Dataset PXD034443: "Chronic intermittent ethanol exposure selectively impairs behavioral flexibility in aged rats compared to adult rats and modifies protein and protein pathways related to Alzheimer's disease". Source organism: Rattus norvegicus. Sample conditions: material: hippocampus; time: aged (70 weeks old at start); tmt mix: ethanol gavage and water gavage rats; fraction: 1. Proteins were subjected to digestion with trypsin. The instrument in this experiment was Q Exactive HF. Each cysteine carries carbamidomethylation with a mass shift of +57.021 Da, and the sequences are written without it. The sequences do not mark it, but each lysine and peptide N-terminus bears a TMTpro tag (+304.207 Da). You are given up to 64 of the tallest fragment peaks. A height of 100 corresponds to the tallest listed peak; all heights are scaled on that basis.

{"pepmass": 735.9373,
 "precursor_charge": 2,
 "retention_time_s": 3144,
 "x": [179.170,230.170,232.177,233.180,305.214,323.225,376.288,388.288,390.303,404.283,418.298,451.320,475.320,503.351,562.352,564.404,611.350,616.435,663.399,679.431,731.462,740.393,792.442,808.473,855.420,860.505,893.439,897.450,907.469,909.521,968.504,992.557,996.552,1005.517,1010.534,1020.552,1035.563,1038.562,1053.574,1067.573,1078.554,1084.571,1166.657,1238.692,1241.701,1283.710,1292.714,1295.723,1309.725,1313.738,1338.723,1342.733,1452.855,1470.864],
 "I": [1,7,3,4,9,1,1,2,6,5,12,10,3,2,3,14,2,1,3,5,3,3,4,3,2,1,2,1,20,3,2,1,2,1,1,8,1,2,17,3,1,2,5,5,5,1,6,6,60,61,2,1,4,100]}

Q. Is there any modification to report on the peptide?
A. Yes, the peptide bears deamidation on N6.

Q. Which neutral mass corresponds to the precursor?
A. It is 1469.860 Da, since (m/z − 1.00728) × 2 gives that value.

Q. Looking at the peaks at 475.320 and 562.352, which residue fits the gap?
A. For a gap of 87.032, the match is serine (S), with residue mass 87.032.

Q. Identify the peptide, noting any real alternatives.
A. IGSTEN(deam)LK (99%)

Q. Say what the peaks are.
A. 305.21 tag ion; 390.30 a1; 418.30 b1; 451.32 y1; 475.32 b2; 562.35 b3; 564.40 y2; 663.40 b4; 679.43 y3; 792.44 b5; 808.47 y4; 907.47 b6; 909.52 y5; 992.56 a7; 996.55 y6; 1020.55 b7; 1035.56 y7-H2O; 1053.57 y7; 1470.86 parent

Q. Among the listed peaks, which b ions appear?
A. b1, b2, b3, b4, b5, b6 and b7.